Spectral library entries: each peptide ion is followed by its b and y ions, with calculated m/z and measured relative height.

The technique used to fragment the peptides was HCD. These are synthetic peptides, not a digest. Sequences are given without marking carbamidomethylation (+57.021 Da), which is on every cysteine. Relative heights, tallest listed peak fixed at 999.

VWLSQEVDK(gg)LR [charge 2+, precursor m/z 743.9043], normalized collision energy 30
175.119 90 y1
286.155 999 b2
288.203 70 y2
399.239 150 b3
486.271 30 b4
501.272 20 y7++
530.341 130 y3
544.788 70 y8++
601.330 100 y9++
614.330 20 b5
645.368 230 y4
694.370 110 y10++
744.436 450 y5
873.479 360 y6
1001.537 250 y7
1088.569 959 y8
1201.654 679 y9
1387.733 10 y10

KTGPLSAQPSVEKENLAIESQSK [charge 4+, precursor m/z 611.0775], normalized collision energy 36
147.113 170 y1
230.150 80 b2
234.145 460 y2
287.171 90 b3
292.674 50 b6++
328.192 60 b7++
346.185 90 y6++
362.203 130 y3
384.224 110 b4
392.222 30 b8++
449.235 839 y4
497.308 310 b5
553.625 90 y15+++
578.278 999 y5
584.340 599 b6
596.311 40 y16+++
623.836 120 y11++
655.377 619 b7
688.357 130 y12++
691.362 959 y6
726.888 30 b14++
737.891 130 y13++
762.399 679 y7
781.407 260 y14++
783.436 440 b8
783.910 120 b15++
829.933 629 y15++
875.483 150 y8
967.521 20 b10
989.526 240 y9
1066.589 40 b11
1118.569 340 y10
1195.632 70 b12
1246.664 170 y11
1375.706 100 y12

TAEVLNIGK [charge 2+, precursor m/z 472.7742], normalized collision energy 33
147.113 416 y1
173.092 999 b2
204.134 350 y2
302.135 316 b3
317.218 333 y3
431.261 466 y4
544.345 599 y5
643.414 516 y6
772.456 782 y7
843.493 200 y8

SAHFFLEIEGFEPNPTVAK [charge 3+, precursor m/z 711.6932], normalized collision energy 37
147.113 120 y1
218.150 170 y2
296.135 490 b3
317.218 120 y3
363.711 140 y7++
418.266 50 y4
443.204 460 b4
515.319 719 y5
590.272 410 b5
629.362 130 y6
703.356 340 b6
726.414 999 y7
832.399 769 b7
855.457 130 y8
945.483 170 b8
1002.525 50 y9
1059.547 160 y10
1131.547 130 b10
1188.589 50 y11
1278.615 20 b11

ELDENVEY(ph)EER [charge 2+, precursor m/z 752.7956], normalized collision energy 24
175.119 140 y1
243.134 80 b2
433.204 160 y3
487.203 60 b4
601.246 80 b5
631.732 160 y9++
676.234 450 y4
688.274 60 y10++
700.315 170 b6
805.276 999 y5
904.345 539 y6
1018.388 360 y7
1147.430 160 y8
1262.457 380 y9

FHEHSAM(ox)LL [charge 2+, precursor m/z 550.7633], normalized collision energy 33
132.102 70 y1
245.186 120 y2
285.135 160 b2
319.638 50 b5++
355.156 330 b6++
392.221 20 y3
414.177 40 b3
428.674 999 b7++
477.229 20 y8++
485.216 90 b8++
550.291 60 y5
551.236 30 b4
638.268 40 b5
709.305 190 b6
816.392 30 y7
856.341 310 b7
969.425 50 b8

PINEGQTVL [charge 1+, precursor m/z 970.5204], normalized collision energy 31
211.144 330 b2
325.187 999 b3
454.230 829 b4
511.251 290 b5
639.310 749 b6
740.357 410 b7

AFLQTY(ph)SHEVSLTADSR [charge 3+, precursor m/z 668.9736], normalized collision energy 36
175.119 270 y1
219.113 519 b2
262.151 999 y2
332.197 30 b3
377.178 70 y3
448.215 90 y4
549.263 260 y5
557.778 110 y10++
601.294 60 y11++
662.347 130 y6
722.809 110 y12++
749.379 539 y7
773.333 190 y13++
848.447 420 y8
893.904 70 y15++
977.490 290 y9
1114.549 130 y10
1201.581 100 y11

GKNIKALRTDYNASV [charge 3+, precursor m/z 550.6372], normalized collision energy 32
118.086 519 y1
186.124 210 b2
205.118 629 y2
276.155 20 y3
300.167 110 b3
413.251 130 b4
541.346 30 b5
549.325 150 b10++
612.383 20 b6
630.857 290 b11++
687.878 999 b12++
723.397 849 b13++
766.913 330 b14++

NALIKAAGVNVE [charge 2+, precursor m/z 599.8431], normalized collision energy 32
148.060 380 y1
186.087 619 b2
247.129 460 y2
299.171 999 b3
361.172 90 y3
412.255 210 b4
419.761 30 b9++
476.782 50 b10++
526.317 60 b11++
540.350 160 b5
588.299 30 y6
611.388 130 b6
659.336 20 y7
682.425 130 b7
739.446 120 b8
787.431 190 y8
838.515 300 b9
900.515 190 y9
952.557 500 b10
1013.599 100 y10
1051.626 20 b11

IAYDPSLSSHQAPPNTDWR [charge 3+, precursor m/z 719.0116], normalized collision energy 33
175.119 120 y1
185.128 440 b2
348.192 50 b3
361.198 819 y2
443.214 130 y7++
463.219 80 b4
476.225 20 y3
560.271 20 b5
577.273 50 y4
611.292 60 y10++
654.808 30 y11++
691.316 50 y5
698.324 60 y12++
754.866 30 y13++
788.369 190 y6
789.881 20 b15++
798.382 60 y14++
846.908 779 y15++
847.420 679 b8
885.421 999 y7
904.422 150 y16++
956.458 360 y8
985.953 200 y17++
1021.472 120 y18++
1084.517 160 y9
1221.576 90 y10
1308.608 50 y11
1395.640 80 y12

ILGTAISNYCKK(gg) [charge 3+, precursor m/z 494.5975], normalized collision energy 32
131.081 40 y1++
227.175 330 b2
261.156 160 y1
284.197 60 b3
356.676 40 y4++
385.245 20 b4
389.251 320 y2
413.697 30 y5++
456.282 110 b5
457.213 30 y6++
513.755 40 y7++
549.281 490 y3
599.798 90 y9++
628.309 50 y10++
684.851 30 y11++
712.345 350 y4
826.388 260 y5
913.420 999 y6
1026.504 200 y7
1097.541 70 y8

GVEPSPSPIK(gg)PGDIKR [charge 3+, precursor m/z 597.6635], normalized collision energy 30
157.097 470 b2
175.119 130 y1
286.140 90 b3
343.203 160 y6++
416.298 50 y3
464.272 100 y7++
567.277 80 b6
569.341 470 y9++
612.857 110 y10++
654.309 140 b7
661.383 829 y11++
685.399 470 y6
704.899 220 y12++
753.425 999 y13++
808.936 160 b15++
817.947 80 y14++
927.537 50 y7
1137.674 110 y9

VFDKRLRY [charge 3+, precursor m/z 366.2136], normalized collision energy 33
182.081 50 y1
304.187 10 y4++
338.182 20 y2
368.235 999 y5++
425.748 160 y6++
451.266 60 y3
499.283 500 y7++